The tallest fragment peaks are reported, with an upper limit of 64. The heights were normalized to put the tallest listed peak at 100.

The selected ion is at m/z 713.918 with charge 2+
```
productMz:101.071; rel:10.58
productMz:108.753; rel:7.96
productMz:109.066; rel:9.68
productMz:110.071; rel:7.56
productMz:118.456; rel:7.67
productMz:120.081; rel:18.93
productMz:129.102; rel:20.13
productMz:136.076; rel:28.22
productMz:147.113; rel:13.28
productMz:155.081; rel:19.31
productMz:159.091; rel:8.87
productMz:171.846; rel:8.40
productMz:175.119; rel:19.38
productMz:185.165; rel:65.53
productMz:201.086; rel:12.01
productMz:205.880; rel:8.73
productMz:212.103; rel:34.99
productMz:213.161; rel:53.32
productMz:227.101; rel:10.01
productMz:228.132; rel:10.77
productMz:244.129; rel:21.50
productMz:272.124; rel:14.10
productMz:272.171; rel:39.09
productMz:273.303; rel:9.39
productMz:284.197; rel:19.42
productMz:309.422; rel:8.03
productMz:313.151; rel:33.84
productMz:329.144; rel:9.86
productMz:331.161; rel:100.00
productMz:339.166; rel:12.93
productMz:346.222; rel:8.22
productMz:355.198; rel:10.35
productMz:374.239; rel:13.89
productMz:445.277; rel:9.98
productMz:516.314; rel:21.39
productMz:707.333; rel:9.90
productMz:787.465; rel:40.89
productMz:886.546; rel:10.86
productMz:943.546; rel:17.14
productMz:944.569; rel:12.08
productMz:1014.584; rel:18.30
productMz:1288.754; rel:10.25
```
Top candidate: LVAEAGVGTIAAGVAK
Match probability: 0.99
Modifications: none
Formula: C63H111N17O20
Monoisotopic mass: 1425.8191 Da
Backbone bonds with an ion: 10 of 15
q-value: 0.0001
Precursor neutral mass: 1425.821 Da
Fragment matches:
y1 147.113
y4 374.239
y5 445.277
y6 516.314
y9 787.465
y10 886.546
y11 943.546
y12 1014.584
b2 213.161
b3 284.197
y1-H2O 129.102
a2 185.165
internal-AGV 228.132
internal-AEA 272.124
internal-AEAG 329.144

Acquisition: Proteolysis: trypsin. Instrument: Q Exactive (fragmentation by HCD).